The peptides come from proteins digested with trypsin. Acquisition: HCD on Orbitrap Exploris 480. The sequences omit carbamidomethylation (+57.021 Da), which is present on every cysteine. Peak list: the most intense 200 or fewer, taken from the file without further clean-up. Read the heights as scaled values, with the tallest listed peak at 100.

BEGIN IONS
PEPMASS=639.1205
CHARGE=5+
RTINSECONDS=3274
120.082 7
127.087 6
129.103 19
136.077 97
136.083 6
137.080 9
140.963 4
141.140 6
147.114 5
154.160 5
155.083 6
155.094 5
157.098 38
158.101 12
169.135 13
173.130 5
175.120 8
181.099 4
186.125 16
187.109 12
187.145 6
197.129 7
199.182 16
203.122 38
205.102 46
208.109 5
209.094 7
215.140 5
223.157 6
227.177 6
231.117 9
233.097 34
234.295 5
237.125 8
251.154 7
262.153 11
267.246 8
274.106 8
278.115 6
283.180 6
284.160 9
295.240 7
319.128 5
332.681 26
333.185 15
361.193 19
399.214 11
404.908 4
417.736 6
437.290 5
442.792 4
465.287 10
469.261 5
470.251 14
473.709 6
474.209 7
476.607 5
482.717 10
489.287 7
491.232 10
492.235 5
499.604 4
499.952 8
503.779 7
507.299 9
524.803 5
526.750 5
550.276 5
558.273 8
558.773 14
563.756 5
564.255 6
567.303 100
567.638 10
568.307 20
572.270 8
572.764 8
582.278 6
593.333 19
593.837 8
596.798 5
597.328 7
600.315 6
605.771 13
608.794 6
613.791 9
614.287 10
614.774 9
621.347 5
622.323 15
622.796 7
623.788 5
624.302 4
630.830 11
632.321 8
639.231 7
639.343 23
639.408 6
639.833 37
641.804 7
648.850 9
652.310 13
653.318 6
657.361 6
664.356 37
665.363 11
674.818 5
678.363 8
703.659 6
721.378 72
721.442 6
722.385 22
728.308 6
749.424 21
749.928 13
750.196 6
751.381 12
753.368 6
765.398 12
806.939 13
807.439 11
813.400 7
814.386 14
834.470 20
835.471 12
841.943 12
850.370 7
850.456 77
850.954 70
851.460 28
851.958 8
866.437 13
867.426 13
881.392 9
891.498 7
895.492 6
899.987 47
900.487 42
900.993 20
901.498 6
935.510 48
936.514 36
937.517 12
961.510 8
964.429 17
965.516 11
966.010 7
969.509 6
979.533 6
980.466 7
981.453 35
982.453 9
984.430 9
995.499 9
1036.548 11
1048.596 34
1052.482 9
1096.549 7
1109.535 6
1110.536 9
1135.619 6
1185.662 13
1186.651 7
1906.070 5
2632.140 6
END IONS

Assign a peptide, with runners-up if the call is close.
QPGKLDMNNYTMVSDALQHITIGPPAHSR
Probability correct: 99%

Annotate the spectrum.
127.087: int. PG-28, 136.077: imm. Y, 137.080: imm. Y iso1, 155.083: int. PG, 175.120: y1, 186.125: int. GK, 187.109: int. VS, 187.145: int. IT-28, 197.129: int. IT-18, 203.122: int. MV-28, 205.102: int. TM-28, 208.109: b2-18, 209.094: b2-17, 215.140: int. IT, 223.157: int. HI-28, 231.117: int. MV, 233.097: int. TM, 251.154: int. HI, 262.153: y2, 274.106: int. SDA, 278.115: int. NY, 283.180: int. PGK, 332.681: y6(2+), 333.185: y6(2+) iso1, 361.193: y7(2+), 399.214: y3, 417.736: y8(2+), 465.287: int. HITI, 470.251: y4, 474.209: int. LDMN, 491.232: b9-17(2+), 499.952: y14(3+), 507.299: b5-17, 524.803: y10(2+), 550.276: y5-17, 567.303: y5, 568.307: y5 iso1, 572.270: b10-18(2+), 572.764: b10-17(2+), 593.333: y11(2+), 593.837: y11(2+) iso1, 621.347: b6-18, 622.323: b6-17, 622.796: b11-18(2+), 648.850: y12-17(2+), 657.361: y12(2+), 664.356: y6, 665.363: y6 iso1, 721.378: y7, 722.385: y7 iso1, 749.424: y14(2+), 749.928: y14(2+) iso1, 753.368: b7-17, 806.939: y15(2+), 807.439: y15(2+) iso1, 834.470: y8, 835.471: y8 iso1, 841.943: y16-17(2+), 850.456: y16(2+), 850.954: y16(2+) iso1, 851.460: y16(2+) iso2, 851.958: y16(2+) iso3, 899.987: y17(2+), 900.487: y17(2+) iso1, 900.993: y17(2+) iso2, 901.498: y17(2+) iso3, 935.510: y9, 936.514: y9 iso1, 937.517: y9 iso2, 965.516: y18(2+), 966.010: y18(2+) iso1, 980.466: b9-18, 981.453: b9-17, 982.453: b9-17 iso1, 1048.596: y10, 1185.662: y11

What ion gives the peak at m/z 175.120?
It is y1 at m/z 175.120: the last residue (R), charge 1+.